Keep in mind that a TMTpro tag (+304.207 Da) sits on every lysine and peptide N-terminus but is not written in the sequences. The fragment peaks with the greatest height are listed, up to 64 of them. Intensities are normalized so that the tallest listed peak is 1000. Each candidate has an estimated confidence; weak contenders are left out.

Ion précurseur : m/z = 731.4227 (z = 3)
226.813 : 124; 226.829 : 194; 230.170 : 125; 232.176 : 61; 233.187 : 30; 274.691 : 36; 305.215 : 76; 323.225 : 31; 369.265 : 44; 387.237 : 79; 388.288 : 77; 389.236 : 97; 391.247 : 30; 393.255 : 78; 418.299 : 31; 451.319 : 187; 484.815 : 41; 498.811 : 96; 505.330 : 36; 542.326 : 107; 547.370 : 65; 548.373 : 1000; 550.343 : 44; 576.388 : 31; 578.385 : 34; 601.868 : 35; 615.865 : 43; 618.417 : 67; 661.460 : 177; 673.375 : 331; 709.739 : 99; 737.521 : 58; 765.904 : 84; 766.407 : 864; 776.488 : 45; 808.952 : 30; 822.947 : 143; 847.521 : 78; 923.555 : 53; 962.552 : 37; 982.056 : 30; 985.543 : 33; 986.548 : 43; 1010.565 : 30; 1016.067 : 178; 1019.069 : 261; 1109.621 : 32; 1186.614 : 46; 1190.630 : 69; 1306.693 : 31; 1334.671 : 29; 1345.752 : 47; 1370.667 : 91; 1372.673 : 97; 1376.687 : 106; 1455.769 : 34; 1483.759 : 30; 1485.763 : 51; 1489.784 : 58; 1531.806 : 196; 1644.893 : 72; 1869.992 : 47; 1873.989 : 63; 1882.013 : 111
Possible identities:
1. KMQSFDADIPK 99%
Modified residues: only the fixed ones
Elemental formula: C80[13C]21H165N17[15N]6O27S
Cleavages seen: 9 of 10
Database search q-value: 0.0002
Residues the ladder does not order: M2-Q3
Fragment assignments: 274.691 y2^2, 305.215 tag ion, 369.265 b1^2, 451.319 y1, 498.811 b3^2, 542.326 b4^2, 548.373 y2, 615.865 b5^2, 661.460 y3, 673.375 b6^2, 737.521 b1, 766.407 b8^2, 776.488 y4, 822.947 b9^2, 847.521 y5, 962.552 y6, 1109.621 y7, 1306.693 y9-H2O, 1345.752 b6, 1455.769 y10, 1531.806 b8, 1644.893 b9

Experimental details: Proteins were digested with trypsin. Instrument used: Orbitrap Fusion Lumos.